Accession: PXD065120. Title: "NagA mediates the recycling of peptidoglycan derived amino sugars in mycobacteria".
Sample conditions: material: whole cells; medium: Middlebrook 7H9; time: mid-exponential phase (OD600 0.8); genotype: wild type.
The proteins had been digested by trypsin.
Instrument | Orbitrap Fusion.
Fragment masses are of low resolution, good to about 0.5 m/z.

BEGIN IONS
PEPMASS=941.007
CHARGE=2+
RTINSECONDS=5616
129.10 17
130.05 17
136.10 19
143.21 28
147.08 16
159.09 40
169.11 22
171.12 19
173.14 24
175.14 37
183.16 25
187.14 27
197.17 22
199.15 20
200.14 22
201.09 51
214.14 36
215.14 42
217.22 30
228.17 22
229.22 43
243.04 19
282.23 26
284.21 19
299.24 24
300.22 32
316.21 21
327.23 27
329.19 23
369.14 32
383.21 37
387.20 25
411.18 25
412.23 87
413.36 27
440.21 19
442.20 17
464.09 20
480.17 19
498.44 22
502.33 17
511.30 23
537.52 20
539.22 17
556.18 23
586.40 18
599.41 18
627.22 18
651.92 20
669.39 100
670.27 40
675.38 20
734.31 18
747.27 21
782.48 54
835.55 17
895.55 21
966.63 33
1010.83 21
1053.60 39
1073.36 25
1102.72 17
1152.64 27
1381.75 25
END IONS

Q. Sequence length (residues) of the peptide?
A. Residue count: 19.

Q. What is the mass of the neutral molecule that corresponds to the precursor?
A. 1879.999 Da, obtained as 2 × (m/z − 1.00728).

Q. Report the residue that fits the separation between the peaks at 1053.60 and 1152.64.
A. Delta = 99.04; match: valine (V) (residue mass 99.07).

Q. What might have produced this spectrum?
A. EVASLGGDVSALLPSPVNR
Estimated probability: 99%

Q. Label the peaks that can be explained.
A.
- y1, 175.14
- y6, 669.39
- y7, 782.48
- y8, 895.55
- y9, 966.63
- y10, 1053.60
- y11, 1152.64
- y14, 1381.75
- b2, 229.22
- b3, 300.22
- b4, 387.20
- b3-H2O, 282.23
- b4-H2O, 369.14
- b6-H2O, 539.22
- a2, 201.09
- a7, 586.40
- y6 13C, 670.27

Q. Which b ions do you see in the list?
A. b2, b3 and b4.

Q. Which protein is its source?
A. Phosphopantetheine adenylyltransferase (coaD, A0QV16), residues 132 to 150.